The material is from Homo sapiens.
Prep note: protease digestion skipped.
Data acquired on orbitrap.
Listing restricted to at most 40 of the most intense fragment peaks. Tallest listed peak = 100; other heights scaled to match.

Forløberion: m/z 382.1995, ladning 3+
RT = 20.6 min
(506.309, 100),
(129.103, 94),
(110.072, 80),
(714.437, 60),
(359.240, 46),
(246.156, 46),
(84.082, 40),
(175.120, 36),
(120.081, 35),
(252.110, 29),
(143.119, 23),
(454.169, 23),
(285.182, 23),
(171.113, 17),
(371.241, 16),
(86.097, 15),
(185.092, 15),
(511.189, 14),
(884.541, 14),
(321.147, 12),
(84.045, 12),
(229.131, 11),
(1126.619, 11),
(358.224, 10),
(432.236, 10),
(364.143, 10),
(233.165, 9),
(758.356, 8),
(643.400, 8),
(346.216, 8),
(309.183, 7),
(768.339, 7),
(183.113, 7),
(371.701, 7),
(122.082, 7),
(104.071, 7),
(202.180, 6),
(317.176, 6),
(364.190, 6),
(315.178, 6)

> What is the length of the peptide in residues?
It contains 10 residues.

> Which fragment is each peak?
175.120 (y1), 246.156 (y2), 359.240 (y3), 506.309 (y4), 346.216 (y6^2+), 252.110 (b2), 454.169 (b4), 511.189 (b5), 229.131 (y2-17), 768.339 (b7-18), 84.082 (imm. K-17), 86.097 (imm. L/I), 110.072 (imm. H), 120.081 (imm. F)

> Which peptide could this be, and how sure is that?
HNSDGKFIAR (confidence 99%)